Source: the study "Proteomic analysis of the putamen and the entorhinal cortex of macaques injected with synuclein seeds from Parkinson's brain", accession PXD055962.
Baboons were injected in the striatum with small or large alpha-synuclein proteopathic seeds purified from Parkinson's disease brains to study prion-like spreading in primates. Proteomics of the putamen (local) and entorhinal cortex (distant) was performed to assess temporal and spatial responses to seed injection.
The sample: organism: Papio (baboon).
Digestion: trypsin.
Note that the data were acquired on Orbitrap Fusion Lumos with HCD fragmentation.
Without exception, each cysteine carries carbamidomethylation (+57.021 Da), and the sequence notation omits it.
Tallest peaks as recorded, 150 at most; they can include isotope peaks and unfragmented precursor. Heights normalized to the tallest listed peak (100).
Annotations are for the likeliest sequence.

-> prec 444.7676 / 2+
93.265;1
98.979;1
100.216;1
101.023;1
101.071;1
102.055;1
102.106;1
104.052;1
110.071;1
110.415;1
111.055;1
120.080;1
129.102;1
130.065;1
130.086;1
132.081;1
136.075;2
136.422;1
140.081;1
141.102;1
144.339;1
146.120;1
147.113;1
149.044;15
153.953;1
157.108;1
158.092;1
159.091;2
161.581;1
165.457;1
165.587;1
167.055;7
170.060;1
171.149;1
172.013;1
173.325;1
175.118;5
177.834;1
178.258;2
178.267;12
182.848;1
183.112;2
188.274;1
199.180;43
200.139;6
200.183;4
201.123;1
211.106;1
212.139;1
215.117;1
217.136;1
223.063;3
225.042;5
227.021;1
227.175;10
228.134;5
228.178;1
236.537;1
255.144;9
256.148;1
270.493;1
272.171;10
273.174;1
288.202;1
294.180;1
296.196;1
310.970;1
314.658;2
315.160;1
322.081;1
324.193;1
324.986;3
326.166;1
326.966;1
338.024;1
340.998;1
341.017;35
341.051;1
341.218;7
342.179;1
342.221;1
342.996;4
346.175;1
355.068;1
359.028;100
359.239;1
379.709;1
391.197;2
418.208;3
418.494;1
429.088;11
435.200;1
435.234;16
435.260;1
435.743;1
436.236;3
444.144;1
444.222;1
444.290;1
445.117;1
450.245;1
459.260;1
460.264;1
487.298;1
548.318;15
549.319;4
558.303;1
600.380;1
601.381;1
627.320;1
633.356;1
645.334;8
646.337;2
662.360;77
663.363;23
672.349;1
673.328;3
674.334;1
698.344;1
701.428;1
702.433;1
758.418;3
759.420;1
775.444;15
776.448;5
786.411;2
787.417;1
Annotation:
  175.118 y1+
  272.171 y2+
  435.234 y3+
  548.318 y4+
  662.360 y5+
  775.444 y6+
  227.175 b2+
  341.218 b3+
  157.108 y1-H2O+
  158.092 y1-NH3+
  255.144 y2-NH3+
  418.208 y3-NH3+
  645.334 y5-NH3+
  758.418 y6-NH3+
  379.709 y6-NH3++
  324.193 b3-NH3+
  199.180 a2+
  200.139 internal LN-CO
  228.134 internal LN
  391.197 internal NLY
  136.075 immonium Y
  200.183 a2+ 13C
  228.178 b2+ 13C
  256.148 y2-NH3+ 13C
  273.174 y2+ 13C
  342.221 b3+ 13C
  436.236 y3+ 13C
  549.319 y4+ 13C
  646.337 y5-NH3+ 13C
  663.363 y5+ 13C
  759.420 y6-NH3+ 13C
  776.448 y6+ 13C
Rank 1: LLNLYPR
Chance of being right: 0.99
Mods: none | Formula: C42H69N11O10 | Mass error: -2.5 ppm | Bonds covered: 6 of 6 | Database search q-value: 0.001 | Source protein: Dihydropyrimidinase-related protein 5 (DPYSL5, A0A8I5R7I5) | Observed mass: 887.521 Da | Residues whose order the peaks leave open: none